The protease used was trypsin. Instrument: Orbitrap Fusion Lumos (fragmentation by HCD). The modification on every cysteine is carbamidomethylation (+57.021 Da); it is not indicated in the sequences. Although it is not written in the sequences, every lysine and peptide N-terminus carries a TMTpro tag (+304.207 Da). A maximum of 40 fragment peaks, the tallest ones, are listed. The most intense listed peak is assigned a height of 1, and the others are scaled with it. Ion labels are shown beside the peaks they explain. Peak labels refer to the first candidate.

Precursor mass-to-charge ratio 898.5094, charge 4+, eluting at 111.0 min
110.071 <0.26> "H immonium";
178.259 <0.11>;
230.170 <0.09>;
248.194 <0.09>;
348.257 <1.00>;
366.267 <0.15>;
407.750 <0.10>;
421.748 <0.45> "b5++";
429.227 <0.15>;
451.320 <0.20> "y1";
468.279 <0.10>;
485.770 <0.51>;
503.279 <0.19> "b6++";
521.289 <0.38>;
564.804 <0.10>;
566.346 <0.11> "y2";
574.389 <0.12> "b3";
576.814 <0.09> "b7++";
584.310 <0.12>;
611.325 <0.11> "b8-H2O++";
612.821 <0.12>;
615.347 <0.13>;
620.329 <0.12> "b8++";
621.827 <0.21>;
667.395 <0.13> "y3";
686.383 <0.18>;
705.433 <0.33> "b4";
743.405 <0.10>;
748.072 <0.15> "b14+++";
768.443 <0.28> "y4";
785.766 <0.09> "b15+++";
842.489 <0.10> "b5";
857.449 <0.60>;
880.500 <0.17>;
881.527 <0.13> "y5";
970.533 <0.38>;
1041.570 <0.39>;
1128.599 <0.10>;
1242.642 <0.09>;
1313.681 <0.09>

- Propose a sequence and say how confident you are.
  VIGMHYFSPVDKMQLLEIITTDK (very high)